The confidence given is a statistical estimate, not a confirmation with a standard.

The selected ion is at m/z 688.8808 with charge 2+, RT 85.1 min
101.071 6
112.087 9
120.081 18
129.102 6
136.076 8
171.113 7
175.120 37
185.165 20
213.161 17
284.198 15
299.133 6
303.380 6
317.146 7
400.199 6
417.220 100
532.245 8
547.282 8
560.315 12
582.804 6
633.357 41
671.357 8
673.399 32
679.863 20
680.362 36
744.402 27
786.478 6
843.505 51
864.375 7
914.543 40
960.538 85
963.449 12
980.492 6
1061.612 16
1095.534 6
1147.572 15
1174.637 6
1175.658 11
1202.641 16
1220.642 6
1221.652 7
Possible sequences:
- LVAIVDVIDQNR with a sodium ion in place of a proton (+21.982 Da) (unlocalised) [0.90]
Protein's organism: Homo sapiens
Observed mass: 1375.747 Da
Annotated peaks:
101.071 imm Q
112.087 imm R-NH3
171.113 int(VA)
175.120 y1
185.165 a2
213.161 b2
284.198 b3
400.199 y3-NH3
417.220 y3
532.245 y4
547.282 y9++
582.804 y10++
633.357 b6
680.362 parent-NH3++
744.402 y6
864.375 y7-NH3
960.538 b9
963.449 y8-NH3
980.492 y8
1147.572 y10-NH3
1202.641 b11

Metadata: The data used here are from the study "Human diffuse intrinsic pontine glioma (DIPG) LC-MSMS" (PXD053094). Sample origin: Homo sapiens. The study examines how H3.3K27M oncohistones drive CREB5/ID1 expression to sustain stem-like states in diffuse intrinsic pontine glioma cells, and how CREB5 cooperates with BRG1. Flag-tag immunoprecipitation coupled with mass spectrometry was used to identify interaction partners of a Flag-tagged bait, compared with an empty-vector control. Whole-cell lysates of DIPG cells immunoprecipitated with anti-Flag affinity gel, eluates run on SDS-PAGE, Coomassie-stained bands excised, in-gel digested and analysed by LC-MS/MS on a Q Exactive HF; database search against human UniProt at 1% FDR. Recorded for this sample: material: anti-Flag immunoprecipitate from whole-cell lysate; extract: Flag affinity pull-down, SDS-PAGE gel bands. Proteins were cut into peptides with trypsin. Spectra were acquired by HCD fragmentation; the instrument was Q Exactive HF.